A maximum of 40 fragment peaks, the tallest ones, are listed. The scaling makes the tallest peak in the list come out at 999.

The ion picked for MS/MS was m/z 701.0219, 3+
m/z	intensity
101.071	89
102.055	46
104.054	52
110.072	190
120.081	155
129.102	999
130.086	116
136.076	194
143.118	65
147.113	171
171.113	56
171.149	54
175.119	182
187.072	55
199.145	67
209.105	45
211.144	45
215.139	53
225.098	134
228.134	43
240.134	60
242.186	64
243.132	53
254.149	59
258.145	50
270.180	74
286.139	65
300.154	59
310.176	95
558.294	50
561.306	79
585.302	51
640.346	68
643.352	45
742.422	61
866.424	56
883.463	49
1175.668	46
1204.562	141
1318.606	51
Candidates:
  IKEGIELNPYDRDTFYK: 90%
PTMs: none
Elemental formula: C96H145N23O30
Precursor mass error: -4.2 ppm
Protein: 12-oxophytodienoate reductase 1 (mig-3, Q7RWB4)
Precursor neutral mass: 2100.044 Da
Assignments: [(102.055, "imm(E)"), (120.081, "imm(F)"), (129.102, "y1-H2O+"), (130.086, "y1-NH3+"), (136.076, "imm(Y)"), (147.113, "y1+"), (242.186, "b2+"), (300.154, "internal-EGI"), (310.176, "y2+"), (558.294, "y4+"), (1204.562, "y9+"), (1318.606, "y10+")]

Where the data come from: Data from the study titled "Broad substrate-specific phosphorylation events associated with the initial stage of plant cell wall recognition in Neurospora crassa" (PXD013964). Origin (species): Neurospora crassa. The sample: strain: FGSC 2489; genotype: wild type; medium: Vogel's salts, pre-grown on 2% sucrose; treatment: glucomannodextrins; dose: 2 mM; time: 2 minute. Cleaved with trypsin. The data come from Q Exactive.